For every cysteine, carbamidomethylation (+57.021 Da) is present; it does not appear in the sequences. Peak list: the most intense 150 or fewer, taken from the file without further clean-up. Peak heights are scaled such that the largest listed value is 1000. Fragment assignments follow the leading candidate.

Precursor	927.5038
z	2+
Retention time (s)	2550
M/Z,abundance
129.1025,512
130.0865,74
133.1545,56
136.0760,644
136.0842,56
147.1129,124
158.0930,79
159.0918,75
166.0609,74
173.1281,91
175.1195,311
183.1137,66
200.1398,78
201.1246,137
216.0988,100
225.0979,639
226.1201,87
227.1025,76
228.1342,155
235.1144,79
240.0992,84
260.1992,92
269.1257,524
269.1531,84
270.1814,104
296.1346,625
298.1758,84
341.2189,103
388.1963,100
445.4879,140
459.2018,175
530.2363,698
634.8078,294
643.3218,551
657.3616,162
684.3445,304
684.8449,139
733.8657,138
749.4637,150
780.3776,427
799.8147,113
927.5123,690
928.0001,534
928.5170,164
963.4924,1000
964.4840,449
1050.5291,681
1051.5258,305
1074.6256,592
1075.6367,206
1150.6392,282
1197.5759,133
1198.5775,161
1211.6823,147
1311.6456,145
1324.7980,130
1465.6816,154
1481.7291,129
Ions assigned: y1 +K = 147.1129, y2 +L = 260.1992, y6 = 749.4637, y9 +PLD = 1074.6256, y10 +H = 1211.6823, b2 +SH = 225.0979, b3 +A = 296.1346, b4 +Y = 459.2018, b5 +A = 530.2363, b6 +I = 643.3218, b7 +H = 780.3776, b11(2+) = 634.8078, b12(2+) +V = 684.3445, y1-H2O = 129.1025, y1-NH3 = 130.0865, int(LN-CO) = 200.1398, int(LN) = 228.1342, int(LNL) = 341.2189, immonium Y = 136.0760, b12(2+) isotope = 684.8449, y9 isotope = 1075.6367
Best candidate: SHAYAIHPLDYVLNLK
Reliability: 99%
Not ruled out: none in contention
Molecular formula: C87H132N22O23
Calculated mass: 1852.9836 Da
Explained intensity: 46%
Cleavages seen: 11 of 15
Protein match: 2'-5'-oligoadenylate synthase-like protein 1 (Oasl1, Q8VI94)
Residues: 441-456
Taxon: Mus musculus
Observed mass: 1852.993 Da

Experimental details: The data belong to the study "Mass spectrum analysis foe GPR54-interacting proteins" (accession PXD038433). Sample species: Mus musculus. The sample: strain: RAW264.7; material: macrophage cell line whole-cell lysate; time: 20 minutes; extract: anti-Gpr54 immunoprecipitation, on-bead tryptic digest. Digestion enzyme: trypsin. Instrument: Q Exactive; fragmentation: HCD.